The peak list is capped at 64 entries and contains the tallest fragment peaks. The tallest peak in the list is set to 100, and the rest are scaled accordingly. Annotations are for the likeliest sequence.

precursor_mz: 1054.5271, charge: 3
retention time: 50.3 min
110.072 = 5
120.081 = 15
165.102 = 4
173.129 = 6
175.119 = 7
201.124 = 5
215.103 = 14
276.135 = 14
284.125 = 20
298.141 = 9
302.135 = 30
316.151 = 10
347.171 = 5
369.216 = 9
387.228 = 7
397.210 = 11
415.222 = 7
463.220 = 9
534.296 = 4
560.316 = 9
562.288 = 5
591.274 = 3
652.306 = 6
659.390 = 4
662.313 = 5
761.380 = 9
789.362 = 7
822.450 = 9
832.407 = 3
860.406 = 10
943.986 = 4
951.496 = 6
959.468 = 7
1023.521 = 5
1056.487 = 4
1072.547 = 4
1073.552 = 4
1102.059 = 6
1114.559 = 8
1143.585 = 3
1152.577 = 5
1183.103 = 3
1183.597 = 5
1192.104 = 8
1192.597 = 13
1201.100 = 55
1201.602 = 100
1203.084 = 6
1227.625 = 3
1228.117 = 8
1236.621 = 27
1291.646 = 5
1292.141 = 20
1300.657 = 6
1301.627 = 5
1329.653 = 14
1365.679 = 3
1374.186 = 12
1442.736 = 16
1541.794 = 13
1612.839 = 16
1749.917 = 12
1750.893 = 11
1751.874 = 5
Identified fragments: 110.072 immonium H, 120.081 immonium F, 173.129 int(SL-CO), 175.119 y1, 201.124 int(SL), 215.103 b2, 276.135 int(FQ), 284.125 b3-H2O, 298.141 int(DSL-H2O), 302.135 b3, 316.151 int(DSL), 347.171 int(FQA), 387.228 a4, 397.210 b4-H2O, 415.222 b4, 463.220 int(DSLF), 534.296 a5, 560.316 y5, 562.288 b5, 659.390 y6, 761.380 b7, 822.450 y7, 943.986 y16 2+, 951.496 y8, 959.468 b9, 1073.552 y19 2+, 1102.059 y20 2+, 1114.559 y9, 1143.585 y21-H2O 2+, 1152.577 y21 2+, 1183.597 y10-H2O, 1192.104 y22-H2O 2+, 1192.597 y22-NH3 2+, 1201.100 y22 2+, 1201.602 y10, 1227.625 y23-H2O 2+, 1228.117 y23-NH3 2+, 1236.621 y23 2+, 1291.646 y24-H2O 2+, 1292.141 y24-NH3 2+, 1300.657 y24 2+, 1301.627 b24 2+, 1329.653 y11, 1365.679 y25-NH3 2+, 1374.186 y25 2+, 1442.736 y12, 1541.794 y13, 1612.839 y14, 1749.917 y15
Peptide candidates:
1) VDSLFQAPTGTGTHHAVLQSYEYVSQGLR: very high
Modified residues: none
Elemental formula: C140H213N39O45
Theoretical neutral mass: 3160.5578 Da
Precursor mass error: +0.5 ppm
Measured neutral mass: 3160.559 Da

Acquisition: Proteins were proteolysed with trypsin. Fragmentation method: HCD.